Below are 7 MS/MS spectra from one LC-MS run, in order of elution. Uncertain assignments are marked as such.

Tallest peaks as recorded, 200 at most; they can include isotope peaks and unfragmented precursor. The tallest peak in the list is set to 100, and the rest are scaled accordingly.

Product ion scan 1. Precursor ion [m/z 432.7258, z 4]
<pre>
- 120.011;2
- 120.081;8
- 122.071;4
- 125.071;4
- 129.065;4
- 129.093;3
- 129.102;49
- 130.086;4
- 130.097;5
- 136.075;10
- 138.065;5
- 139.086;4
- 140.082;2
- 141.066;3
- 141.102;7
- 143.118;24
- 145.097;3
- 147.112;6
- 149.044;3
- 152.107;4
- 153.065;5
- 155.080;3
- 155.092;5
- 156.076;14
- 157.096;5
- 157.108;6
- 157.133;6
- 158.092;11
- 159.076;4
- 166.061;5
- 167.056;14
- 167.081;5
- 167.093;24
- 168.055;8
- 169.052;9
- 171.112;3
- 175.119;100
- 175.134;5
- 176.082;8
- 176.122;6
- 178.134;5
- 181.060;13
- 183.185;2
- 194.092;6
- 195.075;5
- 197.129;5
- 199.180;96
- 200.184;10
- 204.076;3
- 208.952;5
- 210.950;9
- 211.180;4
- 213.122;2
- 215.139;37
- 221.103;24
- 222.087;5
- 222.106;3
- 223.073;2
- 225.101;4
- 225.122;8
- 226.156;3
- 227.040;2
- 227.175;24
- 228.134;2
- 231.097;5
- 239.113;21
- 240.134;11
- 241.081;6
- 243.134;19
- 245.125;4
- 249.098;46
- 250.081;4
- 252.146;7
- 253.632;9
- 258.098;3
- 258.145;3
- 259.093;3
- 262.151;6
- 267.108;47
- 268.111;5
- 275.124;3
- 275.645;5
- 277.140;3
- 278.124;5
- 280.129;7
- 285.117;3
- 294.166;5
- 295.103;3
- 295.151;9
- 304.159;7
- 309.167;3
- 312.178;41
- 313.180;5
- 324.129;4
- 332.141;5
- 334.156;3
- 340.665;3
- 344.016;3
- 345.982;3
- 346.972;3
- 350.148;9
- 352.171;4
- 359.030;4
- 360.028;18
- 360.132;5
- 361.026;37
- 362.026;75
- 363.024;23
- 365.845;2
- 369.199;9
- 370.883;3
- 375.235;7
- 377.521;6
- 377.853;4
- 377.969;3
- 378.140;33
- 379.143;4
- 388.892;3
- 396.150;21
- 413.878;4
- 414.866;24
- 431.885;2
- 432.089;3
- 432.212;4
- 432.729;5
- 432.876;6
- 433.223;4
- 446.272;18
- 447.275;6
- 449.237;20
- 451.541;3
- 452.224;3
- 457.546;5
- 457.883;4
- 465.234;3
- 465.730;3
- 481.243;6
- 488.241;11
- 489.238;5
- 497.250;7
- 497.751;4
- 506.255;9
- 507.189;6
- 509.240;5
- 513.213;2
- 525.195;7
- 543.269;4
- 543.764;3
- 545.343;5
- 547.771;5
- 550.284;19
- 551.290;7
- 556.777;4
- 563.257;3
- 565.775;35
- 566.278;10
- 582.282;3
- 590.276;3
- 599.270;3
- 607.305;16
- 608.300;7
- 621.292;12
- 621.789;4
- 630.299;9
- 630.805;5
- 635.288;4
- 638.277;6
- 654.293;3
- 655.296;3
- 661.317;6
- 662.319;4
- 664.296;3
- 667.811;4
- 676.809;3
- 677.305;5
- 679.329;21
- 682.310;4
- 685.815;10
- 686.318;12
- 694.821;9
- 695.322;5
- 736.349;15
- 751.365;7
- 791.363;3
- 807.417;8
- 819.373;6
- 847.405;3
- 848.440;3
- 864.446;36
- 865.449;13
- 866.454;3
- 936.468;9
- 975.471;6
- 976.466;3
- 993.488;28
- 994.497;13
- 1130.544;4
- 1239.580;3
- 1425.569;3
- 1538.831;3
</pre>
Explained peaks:
- 175.119: y_1
- 312.178: y_2
- 449.237: y_3
- 225.122: y_3^2
- 550.284: y_4
- 275.645: y_4^2
- 679.329: y_5
- 993.488: y_7
- 497.250: y_7^2
- 1130.544: y_8
- 565.775: y_8^2
- 377.521: y_8^3
- 630.299: y_9^2
- 694.821: y_10^2
- 751.365: y_11^2
- 227.175: b_2
- 864.446: b_7
- 157.108: y_1-H2O
- 158.092: y_1-NH3
- 294.166: y_2-H2O
- 295.151: y_2-NH3
- 661.317: y_5-H2O
- 975.471: y_7-H2O
- 488.241: y_7-H2O^2
- 556.777: y_8-H2O^2
- 621.292: y_9-H2O^2
- 685.815: y_10-H2O^2
- 199.180: a_2
- 432.729: parent^4
- 378.140: int(EEH-H2O)
- 396.150: int(EEH)
- 452.224: int(HEK(cam))
- 509.240: int(LEEH)
- 525.195: int(EEHE)
- 176.122: y_1 isotope
- 200.184: a_2 isotope
- 313.180: y_2 isotope
- 377.853: y_8^3 isotope
- 379.143: int(EEH-H2O) isotope
- 497.751: y_7^2 isotope
- 551.290: y_4 isotope
- 566.278: y_8^2 isotope
- 621.789: y_9-H2O^2 isotope
- 630.805: y_9^2 isotope
- 662.319: y_5-H2O isotope
- 686.318: y_10-H2O^2 isotope
- 695.322: y_10^2 isotope
- 865.449: b_7 isotope
- 866.454: b_7 2nd isotope
- 976.466: y_7-H2O isotope
- 994.497: y_7 isotope
Peptide matches: {"ILLEEHEK(cam)ETHHR": 0.65, "ILLEEHE(cam)KETHHR": 0.05}

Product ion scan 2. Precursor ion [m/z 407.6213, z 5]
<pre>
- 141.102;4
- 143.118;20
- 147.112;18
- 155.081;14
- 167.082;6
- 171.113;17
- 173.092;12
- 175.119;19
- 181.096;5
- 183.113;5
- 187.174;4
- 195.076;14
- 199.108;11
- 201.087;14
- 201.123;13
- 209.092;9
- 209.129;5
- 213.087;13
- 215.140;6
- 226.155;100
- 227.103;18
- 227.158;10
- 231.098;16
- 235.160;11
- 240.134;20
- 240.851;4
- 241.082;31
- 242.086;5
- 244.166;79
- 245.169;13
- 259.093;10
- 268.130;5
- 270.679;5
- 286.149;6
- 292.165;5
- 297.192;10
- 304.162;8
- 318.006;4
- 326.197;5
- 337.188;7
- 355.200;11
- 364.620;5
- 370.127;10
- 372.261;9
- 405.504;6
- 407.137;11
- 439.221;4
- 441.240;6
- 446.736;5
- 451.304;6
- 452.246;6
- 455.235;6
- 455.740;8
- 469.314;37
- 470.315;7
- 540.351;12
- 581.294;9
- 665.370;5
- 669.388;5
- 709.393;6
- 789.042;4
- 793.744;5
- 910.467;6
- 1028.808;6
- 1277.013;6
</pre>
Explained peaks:
- 147.112: y_1
- 244.166: y_2
- 372.261: y_3
- 469.314: y_4
- 235.160: y_4^2
- 540.351: y_5
- 270.679: y_5^2
- 669.388: y_6
- 171.113: b_2
- 226.155: y_2-H2O
- 451.304: y_4-H2O
- 326.197: y_6-H2O^2
- 455.235: y_8-H2O^2
- 143.118: a_2
- 297.192: int(APK)
- 337.188: int(EKP-H2O)
- 355.200: int(EKP)
- 581.294: int(PKEPE)
- 227.158: y_2-H2O isotope
- 245.169: y_2 isotope
- 470.315: y_4 isotope
Peptide matches: {"VAEKPKEPEVEEEAPKPK": 0.90}
Modified residues: none

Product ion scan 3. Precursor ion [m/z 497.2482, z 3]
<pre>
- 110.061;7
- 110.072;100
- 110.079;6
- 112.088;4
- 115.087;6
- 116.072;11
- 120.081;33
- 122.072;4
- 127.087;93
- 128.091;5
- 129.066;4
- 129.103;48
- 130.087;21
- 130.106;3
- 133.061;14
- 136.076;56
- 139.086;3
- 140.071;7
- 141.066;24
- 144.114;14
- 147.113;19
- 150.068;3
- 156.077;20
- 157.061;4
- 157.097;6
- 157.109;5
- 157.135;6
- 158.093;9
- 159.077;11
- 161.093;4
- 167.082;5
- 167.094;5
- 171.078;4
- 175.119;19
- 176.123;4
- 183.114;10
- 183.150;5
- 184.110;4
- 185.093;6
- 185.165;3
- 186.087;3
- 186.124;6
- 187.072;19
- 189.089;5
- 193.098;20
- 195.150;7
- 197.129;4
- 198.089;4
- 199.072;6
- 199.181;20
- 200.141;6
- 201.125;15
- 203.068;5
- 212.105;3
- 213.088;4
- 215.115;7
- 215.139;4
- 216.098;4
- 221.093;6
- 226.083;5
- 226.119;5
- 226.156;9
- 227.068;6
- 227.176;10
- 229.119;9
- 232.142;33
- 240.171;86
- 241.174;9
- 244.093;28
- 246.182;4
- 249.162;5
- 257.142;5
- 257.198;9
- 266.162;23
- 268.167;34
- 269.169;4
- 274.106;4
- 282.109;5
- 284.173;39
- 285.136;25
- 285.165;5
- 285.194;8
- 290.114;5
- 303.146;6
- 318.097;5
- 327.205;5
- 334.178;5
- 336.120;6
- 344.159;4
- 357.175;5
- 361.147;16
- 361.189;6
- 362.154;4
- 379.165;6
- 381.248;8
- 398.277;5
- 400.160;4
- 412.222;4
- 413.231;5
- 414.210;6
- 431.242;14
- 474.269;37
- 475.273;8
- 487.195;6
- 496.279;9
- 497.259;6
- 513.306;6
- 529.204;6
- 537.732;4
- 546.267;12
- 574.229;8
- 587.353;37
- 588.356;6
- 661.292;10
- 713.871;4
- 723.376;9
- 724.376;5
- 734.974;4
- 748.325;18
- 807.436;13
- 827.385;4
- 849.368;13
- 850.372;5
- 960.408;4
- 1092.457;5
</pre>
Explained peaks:
- 147.113: y_1
- 284.173: y_2
- 431.242: y_3
- 546.267: y_4
- 661.292: y_5
- 748.325: y_6
- 849.368: y_7
- 1092.457: y_9
- 285.194: b_2
- 398.277: b_3
- 513.306: b_4
- 129.103: y_1-H2O
- 130.087: y_1-NH3
- 266.162: y_2-H2O
- 413.231: y_3-H2O
- 414.210: y_3-NH3
- 960.408: y_8-NH3
- 537.732: y_9-H2O^2
- 268.167: b_2-NH3
- 381.248: b_3-NH3
- 144.114: a_1
- 257.198: a_2
- 357.175: int(LDQ)
- 400.160: int(DFH)
- 110.072: immonium H
- 120.081: immonium F
- 130.106: y_1-H2O isotope
- 269.169: b_2-NH3 isotope
- 850.372: y_7 isotope
Peptide matches: {"K(carb)LLDQTSDDFHK": 0.85}
Modified residues: carbamylation on K1

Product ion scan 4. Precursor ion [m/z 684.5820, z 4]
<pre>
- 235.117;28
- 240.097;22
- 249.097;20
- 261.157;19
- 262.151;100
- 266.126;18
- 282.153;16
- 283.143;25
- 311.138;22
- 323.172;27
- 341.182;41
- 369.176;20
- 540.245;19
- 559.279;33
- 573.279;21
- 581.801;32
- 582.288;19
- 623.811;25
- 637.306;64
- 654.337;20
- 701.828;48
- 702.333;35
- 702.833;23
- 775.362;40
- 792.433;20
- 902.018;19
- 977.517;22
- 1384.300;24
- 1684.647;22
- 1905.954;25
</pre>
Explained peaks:
- 261.157: y_3
- 654.337: y_6
- 573.279: b_9^2
- 637.306: b_10^2
- 701.828: b_11^2
- 775.362: b_12^2
- 282.153: b_4-NH3^2
- 702.333: b_11^2 isotope
- 702.833: b_11^2 2nd isotope
Peptide matches: {"RFYLAGNH(cam)EQEFLQYQHQQGGK": 0.25, "RFYLAGNHE(cam)QEFLQYQHQQGGK": 0.10}

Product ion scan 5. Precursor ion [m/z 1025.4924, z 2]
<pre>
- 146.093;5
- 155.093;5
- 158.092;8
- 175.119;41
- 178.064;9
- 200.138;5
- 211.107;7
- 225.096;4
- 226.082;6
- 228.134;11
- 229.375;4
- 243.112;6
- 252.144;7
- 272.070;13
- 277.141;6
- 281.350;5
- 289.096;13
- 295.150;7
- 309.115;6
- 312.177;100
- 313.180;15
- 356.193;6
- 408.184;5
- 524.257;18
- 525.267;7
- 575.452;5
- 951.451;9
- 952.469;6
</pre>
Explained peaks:
- 175.119: y_1
- 312.177: y_2
- 524.257: y_4
- 228.134: b_2
- 356.193: b_3
- 158.092: y_1-NH3
- 295.150: y_2-NH3
- 211.107: b_2-NH3
- 200.138: a_2
- 289.096: int(QC(cam))
- 313.180: y_2 isotope
Peptide matches: {"LNQC(cam)QLDNINALEPDHR": 0.90}
Modified residues: carbamidomethylation on C4

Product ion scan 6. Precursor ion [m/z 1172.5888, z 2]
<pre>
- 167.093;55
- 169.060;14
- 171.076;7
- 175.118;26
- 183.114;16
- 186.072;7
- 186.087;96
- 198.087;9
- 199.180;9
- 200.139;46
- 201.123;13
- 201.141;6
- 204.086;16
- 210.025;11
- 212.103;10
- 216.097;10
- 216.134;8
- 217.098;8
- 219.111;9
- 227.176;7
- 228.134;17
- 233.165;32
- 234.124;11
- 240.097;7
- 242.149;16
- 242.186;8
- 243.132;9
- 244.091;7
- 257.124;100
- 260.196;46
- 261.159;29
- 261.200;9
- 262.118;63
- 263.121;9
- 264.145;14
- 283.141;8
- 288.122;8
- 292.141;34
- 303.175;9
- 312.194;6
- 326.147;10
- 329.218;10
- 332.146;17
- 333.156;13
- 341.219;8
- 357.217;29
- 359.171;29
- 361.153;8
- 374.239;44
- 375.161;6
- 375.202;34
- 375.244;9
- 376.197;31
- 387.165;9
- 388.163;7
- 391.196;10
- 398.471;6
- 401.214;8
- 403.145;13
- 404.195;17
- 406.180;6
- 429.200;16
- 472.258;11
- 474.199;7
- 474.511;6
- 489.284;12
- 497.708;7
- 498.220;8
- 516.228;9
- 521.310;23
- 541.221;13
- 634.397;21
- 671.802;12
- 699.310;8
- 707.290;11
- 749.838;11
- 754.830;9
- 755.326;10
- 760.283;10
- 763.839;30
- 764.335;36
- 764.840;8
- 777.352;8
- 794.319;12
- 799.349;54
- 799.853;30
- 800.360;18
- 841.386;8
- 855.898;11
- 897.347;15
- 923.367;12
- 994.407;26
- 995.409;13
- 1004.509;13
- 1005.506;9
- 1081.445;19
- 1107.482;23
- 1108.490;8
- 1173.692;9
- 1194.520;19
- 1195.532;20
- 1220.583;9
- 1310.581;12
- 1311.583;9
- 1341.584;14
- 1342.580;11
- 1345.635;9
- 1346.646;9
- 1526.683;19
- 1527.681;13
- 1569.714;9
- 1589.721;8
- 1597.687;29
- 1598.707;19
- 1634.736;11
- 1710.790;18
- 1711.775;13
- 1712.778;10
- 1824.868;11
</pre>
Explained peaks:
- 260.196: y_2
- 374.239: y_3
- 521.310: y_4
- 634.397: y_5
- 186.087: b_2
- 257.124: b_3
- 404.195: b_4
- 1310.581: b_11
- 699.310: b_12^2
- 1526.683: b_13
- 763.839: b_13^2
- 1597.687: b_14
- 799.349: b_14^2
- 1710.790: b_15
- 855.898: b_15^2
- 242.186: y_2-H2O
- 357.217: y_3-NH3
- 169.060: b_2-NH3
- 240.097: b_3-NH3
- 387.165: b_4-NH3
- 754.830: b_13-H2O^2
- 755.326: b_13-NH3^2
- 376.197: a_4
- 1569.714: a_14
- 333.156: int(NAF)
- 375.202: int(LFN)
- 403.145: int(DSEA)
- 429.200: int(PH(cam)H)
- 516.228: int(SPH(cam)H)
- 707.290: int(PH(cam)HYD)
- 794.319: int(PH(cam)HYDS)
- 261.200: y_2 isotope
- 375.244: y_3 isotope
- 764.335: b_13^2 isotope
- 764.840: b_13^2 2nd isotope
- 799.853: b_14^2 isotope
- 800.360: b_14^2 2nd isotope
- 1311.583: b_11 isotope
- 1527.681: b_13 isotope
Peptide matches: {"ANAFLSPH(cam)HYDSEAILFNIK": 0.30, "ANAFLSPHH(cam)YDSEAILFNIK": 0.30, "ANAFLSPHHYD(cam)SEAILFNIK": 0.10}

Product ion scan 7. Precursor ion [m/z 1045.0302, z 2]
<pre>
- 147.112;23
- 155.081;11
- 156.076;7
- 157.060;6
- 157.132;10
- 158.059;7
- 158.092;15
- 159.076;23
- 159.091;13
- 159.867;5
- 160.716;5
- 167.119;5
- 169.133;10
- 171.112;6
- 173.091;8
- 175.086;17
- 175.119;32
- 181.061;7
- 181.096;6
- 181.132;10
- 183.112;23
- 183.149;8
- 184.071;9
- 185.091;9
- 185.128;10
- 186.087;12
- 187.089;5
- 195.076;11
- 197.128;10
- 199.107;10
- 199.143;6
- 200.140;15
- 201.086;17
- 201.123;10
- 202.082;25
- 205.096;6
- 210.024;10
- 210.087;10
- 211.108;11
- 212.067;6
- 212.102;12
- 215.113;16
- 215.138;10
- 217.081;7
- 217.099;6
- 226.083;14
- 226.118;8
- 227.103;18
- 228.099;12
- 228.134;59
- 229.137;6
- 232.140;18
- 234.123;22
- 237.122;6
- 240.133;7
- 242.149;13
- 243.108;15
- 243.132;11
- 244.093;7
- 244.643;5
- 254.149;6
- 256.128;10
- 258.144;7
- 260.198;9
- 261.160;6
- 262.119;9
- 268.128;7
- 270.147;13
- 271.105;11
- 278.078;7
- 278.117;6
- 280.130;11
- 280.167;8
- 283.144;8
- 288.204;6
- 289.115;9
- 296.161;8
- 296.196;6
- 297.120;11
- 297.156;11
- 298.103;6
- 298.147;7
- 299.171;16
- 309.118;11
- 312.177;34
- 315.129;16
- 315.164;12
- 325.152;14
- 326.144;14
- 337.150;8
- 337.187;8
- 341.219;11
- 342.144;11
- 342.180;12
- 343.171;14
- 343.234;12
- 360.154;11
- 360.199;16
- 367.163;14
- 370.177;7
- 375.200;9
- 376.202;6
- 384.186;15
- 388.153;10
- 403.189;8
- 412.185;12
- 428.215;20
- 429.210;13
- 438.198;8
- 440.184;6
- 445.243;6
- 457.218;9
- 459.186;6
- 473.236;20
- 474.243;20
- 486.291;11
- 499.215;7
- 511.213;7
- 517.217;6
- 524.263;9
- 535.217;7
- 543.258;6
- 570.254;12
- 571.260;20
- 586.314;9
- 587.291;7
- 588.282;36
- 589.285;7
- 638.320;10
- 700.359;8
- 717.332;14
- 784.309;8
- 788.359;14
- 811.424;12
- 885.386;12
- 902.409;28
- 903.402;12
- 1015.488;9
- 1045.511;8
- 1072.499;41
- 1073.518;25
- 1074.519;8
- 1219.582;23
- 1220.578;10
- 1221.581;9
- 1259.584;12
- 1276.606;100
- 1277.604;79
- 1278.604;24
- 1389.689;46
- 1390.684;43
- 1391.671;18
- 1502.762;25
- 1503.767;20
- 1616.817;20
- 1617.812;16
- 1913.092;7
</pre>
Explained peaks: nothing assigned
Peptide matches: no confident match

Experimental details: The sample was digested using trypsin. Precursors were fragmented using HCD.